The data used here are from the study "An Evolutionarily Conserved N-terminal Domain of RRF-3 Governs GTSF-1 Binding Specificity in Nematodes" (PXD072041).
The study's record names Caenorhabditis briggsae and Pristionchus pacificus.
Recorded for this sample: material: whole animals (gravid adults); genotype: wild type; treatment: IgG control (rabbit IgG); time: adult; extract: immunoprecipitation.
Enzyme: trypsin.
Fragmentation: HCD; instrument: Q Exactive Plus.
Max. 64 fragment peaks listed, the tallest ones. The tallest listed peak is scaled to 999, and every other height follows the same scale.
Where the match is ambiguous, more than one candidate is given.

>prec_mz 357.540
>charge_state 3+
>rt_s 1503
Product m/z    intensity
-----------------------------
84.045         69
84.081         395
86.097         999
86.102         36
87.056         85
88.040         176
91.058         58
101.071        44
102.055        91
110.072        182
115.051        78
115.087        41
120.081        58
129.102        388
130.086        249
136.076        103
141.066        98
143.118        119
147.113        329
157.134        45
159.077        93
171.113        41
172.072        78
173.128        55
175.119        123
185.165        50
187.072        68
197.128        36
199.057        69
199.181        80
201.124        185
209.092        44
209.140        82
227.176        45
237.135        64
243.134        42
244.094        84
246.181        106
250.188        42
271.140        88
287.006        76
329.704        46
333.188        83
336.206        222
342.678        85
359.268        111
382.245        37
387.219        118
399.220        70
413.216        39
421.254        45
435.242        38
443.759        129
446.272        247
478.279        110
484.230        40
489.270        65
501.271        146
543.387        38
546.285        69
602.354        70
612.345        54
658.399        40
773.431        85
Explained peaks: 147.113 y_1, 246.181 y_2, 359.268 y_3, 543.387 y_5, 413.216 b_7²⁺, 129.102 y_1-H2O, 130.086 y_1-NH3, 88.040 a_1, 336.206 precursor-CH4SO³⁺, 84.081 imm(K-NH3), 86.097 imm(L/I), 110.072 imm(H)
Likeliest peptide: DKHM[+15.9949]ALLVK 0.98
Calculated monoisotopic mass: 1069.5954 Da
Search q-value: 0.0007